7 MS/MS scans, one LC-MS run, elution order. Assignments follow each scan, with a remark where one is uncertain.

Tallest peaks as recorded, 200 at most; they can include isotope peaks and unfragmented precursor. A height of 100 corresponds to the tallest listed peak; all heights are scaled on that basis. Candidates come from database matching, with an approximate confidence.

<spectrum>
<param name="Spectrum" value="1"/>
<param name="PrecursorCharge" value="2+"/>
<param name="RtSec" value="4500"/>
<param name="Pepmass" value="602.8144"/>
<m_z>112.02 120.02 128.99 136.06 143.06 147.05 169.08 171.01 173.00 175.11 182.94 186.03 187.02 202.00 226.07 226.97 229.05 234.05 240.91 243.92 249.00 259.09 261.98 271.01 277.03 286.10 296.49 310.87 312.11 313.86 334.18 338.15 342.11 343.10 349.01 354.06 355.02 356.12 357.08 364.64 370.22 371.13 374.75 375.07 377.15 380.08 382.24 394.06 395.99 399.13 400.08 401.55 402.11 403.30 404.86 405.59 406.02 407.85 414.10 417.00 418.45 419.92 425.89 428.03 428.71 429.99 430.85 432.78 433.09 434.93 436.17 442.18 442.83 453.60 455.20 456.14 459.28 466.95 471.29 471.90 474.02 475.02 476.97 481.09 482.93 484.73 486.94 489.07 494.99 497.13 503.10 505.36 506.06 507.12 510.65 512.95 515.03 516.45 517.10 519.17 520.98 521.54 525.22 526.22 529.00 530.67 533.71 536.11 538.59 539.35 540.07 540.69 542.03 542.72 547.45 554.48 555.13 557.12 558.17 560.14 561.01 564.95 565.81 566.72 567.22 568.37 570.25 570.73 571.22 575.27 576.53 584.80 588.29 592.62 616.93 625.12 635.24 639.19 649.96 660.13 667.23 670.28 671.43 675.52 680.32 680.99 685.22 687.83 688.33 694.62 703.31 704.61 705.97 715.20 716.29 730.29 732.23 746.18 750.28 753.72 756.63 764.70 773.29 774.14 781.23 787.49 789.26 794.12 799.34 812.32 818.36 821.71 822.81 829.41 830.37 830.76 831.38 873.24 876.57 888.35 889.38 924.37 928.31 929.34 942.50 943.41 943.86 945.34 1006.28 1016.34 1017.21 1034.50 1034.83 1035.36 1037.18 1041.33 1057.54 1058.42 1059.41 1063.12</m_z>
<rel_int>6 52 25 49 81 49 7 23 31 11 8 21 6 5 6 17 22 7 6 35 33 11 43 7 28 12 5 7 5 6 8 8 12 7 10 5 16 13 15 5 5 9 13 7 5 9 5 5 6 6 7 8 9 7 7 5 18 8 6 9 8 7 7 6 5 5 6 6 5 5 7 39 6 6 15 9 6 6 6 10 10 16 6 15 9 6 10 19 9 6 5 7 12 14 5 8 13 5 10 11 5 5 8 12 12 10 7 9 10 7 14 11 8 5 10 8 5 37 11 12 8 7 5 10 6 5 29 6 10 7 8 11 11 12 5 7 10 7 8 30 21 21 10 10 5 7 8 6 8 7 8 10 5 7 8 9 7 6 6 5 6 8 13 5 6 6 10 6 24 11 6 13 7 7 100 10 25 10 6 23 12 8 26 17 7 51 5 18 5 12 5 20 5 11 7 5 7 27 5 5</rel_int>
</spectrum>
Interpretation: not identified

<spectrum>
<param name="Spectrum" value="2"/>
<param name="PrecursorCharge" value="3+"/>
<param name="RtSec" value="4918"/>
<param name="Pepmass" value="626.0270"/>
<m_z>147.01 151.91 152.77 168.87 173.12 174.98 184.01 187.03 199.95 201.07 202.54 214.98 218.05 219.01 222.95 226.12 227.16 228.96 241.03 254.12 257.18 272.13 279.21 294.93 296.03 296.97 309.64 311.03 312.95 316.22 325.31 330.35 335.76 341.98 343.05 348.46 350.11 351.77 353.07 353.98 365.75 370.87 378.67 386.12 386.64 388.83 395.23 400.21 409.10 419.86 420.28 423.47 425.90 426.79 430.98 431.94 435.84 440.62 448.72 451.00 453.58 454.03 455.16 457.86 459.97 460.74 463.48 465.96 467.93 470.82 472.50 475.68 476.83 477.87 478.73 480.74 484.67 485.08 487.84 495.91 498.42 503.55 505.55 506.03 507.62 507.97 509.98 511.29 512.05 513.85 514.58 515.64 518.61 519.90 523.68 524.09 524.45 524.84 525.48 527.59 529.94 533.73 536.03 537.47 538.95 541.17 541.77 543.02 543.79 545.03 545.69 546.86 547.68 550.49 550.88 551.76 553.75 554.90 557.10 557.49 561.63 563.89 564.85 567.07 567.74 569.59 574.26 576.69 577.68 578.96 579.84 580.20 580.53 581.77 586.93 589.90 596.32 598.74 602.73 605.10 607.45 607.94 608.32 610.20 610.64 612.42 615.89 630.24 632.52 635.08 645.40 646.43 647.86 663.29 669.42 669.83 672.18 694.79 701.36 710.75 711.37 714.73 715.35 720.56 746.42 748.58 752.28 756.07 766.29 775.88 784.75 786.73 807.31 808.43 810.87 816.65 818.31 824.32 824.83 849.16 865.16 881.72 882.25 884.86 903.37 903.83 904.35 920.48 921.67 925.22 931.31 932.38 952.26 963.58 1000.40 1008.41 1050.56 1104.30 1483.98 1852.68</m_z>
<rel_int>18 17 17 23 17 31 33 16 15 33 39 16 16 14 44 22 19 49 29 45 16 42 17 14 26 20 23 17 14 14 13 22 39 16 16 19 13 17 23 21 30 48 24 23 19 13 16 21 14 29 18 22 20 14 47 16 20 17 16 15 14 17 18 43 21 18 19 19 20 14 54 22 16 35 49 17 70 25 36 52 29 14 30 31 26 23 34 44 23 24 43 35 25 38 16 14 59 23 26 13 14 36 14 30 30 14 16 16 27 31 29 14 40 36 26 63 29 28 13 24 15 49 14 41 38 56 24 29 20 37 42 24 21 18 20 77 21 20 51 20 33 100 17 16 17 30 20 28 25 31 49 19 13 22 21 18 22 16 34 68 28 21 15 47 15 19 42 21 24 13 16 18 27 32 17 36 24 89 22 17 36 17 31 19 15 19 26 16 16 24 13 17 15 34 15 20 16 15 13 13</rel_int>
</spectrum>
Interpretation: IDVQGVTIGKGYAGTIKR
Estimated probability: 0.75
Annotation:
y16^2+ 824.32
y14^2+ 710.75
y6 645.40
a2 201.07
y7 808.43
y17^2+ 882.25
y1 174.98
b6 612.42
y5 574.26
y6 isotope 646.43
y10 1050.56

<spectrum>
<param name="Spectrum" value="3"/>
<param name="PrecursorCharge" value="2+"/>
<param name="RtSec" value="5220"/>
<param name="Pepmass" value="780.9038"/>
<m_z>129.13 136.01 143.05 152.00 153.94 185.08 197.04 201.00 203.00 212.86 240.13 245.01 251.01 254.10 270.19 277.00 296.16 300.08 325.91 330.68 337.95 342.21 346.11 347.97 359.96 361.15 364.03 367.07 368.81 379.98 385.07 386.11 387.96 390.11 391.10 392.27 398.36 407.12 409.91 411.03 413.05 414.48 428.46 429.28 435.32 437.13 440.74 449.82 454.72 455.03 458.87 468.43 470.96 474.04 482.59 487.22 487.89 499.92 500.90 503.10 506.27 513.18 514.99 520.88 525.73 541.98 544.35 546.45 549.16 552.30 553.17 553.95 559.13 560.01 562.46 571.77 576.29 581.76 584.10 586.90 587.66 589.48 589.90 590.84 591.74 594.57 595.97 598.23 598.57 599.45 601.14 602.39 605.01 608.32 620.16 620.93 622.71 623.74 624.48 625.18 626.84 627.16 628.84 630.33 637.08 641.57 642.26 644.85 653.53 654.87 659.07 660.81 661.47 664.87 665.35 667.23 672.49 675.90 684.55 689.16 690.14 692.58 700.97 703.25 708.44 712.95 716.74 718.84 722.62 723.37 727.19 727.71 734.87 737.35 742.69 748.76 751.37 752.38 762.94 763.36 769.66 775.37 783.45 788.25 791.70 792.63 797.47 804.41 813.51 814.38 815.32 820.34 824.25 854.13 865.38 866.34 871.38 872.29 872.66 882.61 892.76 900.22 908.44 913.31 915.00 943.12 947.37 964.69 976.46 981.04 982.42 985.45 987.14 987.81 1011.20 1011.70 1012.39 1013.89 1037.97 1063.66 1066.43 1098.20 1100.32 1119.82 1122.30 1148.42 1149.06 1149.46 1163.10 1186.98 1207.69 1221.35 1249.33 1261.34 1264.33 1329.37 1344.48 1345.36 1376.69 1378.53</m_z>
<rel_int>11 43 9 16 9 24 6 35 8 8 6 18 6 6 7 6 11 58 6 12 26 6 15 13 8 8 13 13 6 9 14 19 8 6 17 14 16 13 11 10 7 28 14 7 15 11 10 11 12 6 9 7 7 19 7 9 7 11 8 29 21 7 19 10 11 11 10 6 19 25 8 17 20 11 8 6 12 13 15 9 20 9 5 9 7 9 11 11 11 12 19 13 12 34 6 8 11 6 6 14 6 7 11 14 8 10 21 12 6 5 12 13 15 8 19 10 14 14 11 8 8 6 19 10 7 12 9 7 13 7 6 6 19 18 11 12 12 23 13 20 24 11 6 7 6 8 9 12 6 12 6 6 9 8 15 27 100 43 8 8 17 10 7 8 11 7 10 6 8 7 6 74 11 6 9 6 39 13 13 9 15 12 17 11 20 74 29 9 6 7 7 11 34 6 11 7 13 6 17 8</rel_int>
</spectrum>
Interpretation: LADIYNPATGEVAAR
Estimated probability: 0.65
Annotation:
y9 871.38
y11 1148.42
y10 985.45
b3 300.08
immonium Y 136.01
y9 isotope 872.29
b2 185.08
y13 1376.69
b5 576.29
y7 703.25

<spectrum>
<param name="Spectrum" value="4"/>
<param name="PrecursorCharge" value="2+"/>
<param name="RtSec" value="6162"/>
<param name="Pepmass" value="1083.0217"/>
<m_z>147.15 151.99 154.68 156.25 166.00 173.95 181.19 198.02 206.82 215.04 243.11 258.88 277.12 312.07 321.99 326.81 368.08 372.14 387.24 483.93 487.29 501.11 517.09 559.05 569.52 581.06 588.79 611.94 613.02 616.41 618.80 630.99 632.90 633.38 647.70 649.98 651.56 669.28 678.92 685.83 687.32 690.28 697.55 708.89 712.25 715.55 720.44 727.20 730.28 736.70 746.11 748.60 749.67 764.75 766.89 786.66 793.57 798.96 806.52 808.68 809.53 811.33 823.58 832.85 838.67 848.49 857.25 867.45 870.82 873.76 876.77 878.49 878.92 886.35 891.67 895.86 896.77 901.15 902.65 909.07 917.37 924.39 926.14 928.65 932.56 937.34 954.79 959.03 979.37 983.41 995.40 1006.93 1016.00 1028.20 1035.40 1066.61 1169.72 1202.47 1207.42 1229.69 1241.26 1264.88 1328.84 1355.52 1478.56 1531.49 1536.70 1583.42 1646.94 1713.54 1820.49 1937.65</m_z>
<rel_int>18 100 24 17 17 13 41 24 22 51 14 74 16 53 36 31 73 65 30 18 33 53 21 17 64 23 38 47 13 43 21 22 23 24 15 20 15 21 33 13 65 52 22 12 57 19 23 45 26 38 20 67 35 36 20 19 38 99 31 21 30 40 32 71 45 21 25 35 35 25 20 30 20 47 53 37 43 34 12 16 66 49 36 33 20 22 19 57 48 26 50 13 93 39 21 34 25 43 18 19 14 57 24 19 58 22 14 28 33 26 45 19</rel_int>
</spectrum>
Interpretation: ELEM[Oxidation]PAQGNLAAIGM[Oxidation]YTPAR
Estimated probability: 0.75
Annotation:
b3 372.14
b6 687.32
y14 1478.56
b4-H2O 501.11
a2 215.04
y9 995.40
y8 924.39
y7 811.33
y10 1066.61
y16 1646.94
b6-H2O 669.28
b2 243.11

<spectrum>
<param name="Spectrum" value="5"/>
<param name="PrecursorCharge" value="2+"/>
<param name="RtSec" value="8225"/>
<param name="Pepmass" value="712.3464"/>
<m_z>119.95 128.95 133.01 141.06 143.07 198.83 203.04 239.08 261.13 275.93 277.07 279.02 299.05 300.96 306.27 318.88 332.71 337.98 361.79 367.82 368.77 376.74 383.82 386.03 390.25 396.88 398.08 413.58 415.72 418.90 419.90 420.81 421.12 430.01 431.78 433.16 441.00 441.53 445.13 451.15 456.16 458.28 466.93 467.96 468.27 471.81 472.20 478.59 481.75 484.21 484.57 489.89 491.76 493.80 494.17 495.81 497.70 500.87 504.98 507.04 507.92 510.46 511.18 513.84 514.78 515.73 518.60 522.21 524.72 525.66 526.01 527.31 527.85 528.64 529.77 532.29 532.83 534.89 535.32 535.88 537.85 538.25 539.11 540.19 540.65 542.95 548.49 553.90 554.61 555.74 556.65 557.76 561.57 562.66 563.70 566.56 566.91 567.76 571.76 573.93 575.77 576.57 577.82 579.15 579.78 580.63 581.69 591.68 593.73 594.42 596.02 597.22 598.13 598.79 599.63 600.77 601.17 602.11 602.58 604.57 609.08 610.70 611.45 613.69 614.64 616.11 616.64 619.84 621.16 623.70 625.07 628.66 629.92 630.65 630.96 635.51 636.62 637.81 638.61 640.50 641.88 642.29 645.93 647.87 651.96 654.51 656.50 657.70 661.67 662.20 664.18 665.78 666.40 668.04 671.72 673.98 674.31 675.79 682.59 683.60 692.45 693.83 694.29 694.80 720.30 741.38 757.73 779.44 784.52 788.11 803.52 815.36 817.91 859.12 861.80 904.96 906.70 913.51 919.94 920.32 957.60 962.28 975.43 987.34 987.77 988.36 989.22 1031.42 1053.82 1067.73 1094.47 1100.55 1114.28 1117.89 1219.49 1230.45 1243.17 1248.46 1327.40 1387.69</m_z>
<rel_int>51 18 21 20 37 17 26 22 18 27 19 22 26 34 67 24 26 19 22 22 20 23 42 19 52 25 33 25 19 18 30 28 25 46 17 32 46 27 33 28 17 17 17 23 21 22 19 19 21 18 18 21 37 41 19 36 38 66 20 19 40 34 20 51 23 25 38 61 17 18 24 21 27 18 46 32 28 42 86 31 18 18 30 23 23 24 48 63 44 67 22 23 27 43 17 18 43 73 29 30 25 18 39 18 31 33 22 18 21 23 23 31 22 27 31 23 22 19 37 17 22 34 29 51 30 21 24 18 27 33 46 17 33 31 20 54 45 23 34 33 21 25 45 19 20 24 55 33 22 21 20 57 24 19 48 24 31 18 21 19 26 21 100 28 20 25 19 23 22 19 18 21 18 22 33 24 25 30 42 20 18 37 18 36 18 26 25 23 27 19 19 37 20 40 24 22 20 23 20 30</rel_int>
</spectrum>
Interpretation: [Gln->pyro-Glu]-QLREDYAQLFGT
Estimated probability: 0.50
Annotation:
b5 625.07
b9 1100.55
b8 987.34
b10-NH3 1230.45

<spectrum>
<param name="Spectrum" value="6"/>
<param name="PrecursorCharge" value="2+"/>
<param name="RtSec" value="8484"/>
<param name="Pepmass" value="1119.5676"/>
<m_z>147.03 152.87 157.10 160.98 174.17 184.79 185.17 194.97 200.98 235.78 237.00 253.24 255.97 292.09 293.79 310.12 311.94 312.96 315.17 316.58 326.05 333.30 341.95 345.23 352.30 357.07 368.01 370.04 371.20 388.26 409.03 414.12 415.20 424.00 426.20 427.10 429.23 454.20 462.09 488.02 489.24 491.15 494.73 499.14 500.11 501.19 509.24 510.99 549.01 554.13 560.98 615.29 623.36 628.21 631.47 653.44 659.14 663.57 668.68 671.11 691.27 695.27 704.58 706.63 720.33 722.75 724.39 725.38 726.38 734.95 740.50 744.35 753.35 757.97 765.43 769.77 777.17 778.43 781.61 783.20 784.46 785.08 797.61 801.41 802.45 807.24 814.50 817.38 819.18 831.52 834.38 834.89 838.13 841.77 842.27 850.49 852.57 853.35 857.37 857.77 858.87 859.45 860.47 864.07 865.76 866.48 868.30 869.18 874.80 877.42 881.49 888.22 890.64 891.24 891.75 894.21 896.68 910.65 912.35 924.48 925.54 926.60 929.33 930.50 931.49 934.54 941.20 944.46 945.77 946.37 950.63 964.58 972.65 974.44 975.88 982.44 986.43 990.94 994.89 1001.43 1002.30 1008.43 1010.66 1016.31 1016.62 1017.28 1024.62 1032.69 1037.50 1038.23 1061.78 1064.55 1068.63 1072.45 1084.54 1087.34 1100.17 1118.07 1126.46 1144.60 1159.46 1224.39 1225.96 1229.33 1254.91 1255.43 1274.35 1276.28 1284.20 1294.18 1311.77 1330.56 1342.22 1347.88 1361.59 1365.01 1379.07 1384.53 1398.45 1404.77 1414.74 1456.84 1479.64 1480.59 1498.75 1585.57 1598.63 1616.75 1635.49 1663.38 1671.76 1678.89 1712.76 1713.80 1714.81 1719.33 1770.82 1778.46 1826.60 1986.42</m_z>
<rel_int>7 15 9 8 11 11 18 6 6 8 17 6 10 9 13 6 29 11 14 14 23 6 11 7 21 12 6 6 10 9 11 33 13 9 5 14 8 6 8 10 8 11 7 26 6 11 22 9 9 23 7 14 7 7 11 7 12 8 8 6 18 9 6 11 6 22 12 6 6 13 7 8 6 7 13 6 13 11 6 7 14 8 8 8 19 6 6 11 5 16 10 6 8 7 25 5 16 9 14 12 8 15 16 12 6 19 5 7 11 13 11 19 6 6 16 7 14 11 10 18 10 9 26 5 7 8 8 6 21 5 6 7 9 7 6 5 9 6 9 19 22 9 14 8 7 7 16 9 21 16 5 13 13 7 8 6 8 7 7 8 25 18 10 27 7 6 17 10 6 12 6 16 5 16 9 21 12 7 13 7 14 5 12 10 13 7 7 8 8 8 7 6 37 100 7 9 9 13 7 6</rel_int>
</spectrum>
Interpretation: unidentified

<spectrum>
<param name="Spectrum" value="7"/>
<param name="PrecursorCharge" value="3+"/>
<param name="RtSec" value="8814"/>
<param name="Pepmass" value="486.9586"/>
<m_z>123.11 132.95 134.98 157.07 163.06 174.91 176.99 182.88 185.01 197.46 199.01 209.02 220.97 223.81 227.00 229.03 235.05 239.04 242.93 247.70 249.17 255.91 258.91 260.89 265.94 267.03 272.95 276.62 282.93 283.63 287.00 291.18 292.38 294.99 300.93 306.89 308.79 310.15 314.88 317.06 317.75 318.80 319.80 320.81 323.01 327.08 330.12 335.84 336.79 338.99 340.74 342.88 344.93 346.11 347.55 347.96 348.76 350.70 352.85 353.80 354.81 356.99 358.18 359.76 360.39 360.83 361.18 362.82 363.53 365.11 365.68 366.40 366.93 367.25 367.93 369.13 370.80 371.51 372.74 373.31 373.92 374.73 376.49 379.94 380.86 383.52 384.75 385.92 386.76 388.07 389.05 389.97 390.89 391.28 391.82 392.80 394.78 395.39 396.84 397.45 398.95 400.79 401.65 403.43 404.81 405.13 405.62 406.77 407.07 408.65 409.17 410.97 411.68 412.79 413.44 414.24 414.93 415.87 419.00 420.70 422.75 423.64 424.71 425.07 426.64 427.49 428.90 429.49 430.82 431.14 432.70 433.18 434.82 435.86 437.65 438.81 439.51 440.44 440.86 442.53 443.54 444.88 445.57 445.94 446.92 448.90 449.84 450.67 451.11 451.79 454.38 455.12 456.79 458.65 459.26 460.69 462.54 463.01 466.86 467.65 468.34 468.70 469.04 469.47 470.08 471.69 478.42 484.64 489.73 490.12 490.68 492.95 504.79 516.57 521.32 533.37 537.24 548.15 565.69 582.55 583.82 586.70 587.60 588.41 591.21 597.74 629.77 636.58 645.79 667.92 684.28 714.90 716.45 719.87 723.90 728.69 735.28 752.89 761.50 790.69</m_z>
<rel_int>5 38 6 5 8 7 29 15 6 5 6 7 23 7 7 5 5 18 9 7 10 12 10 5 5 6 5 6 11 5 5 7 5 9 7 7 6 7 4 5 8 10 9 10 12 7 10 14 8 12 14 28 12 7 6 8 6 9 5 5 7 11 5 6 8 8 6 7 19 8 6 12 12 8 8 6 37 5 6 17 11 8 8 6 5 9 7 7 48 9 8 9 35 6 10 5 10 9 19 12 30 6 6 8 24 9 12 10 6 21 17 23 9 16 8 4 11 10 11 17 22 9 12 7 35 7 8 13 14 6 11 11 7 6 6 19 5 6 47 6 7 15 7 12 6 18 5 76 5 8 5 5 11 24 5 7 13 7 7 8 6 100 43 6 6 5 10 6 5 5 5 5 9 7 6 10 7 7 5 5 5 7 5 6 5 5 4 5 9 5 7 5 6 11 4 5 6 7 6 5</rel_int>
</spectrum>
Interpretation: no confident match

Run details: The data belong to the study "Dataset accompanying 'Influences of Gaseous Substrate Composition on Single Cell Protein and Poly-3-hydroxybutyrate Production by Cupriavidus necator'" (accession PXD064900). Source species: Cupriavidus necator H16. Cupriavidus necator was grown in bioreactors on different H2:CO2 gas ratios (1:1, 3:1, 8:1) to study single cell protein and PHB production. Cell pellets were sampled on days 0, 1 and 7 for label-free proteomics to compare protein expression across gas ratios and time. Sample details: strain: H16 (ATCC 17699); material: cell pellet; medium: defined minimal medium DSM 55 modified. Enzymatic digestion was performed using trypsin. Mass spectrometer: Orbitrap Fusion Lumos. Fragments were measured at unit resolution, so match them within 0.5 m/z.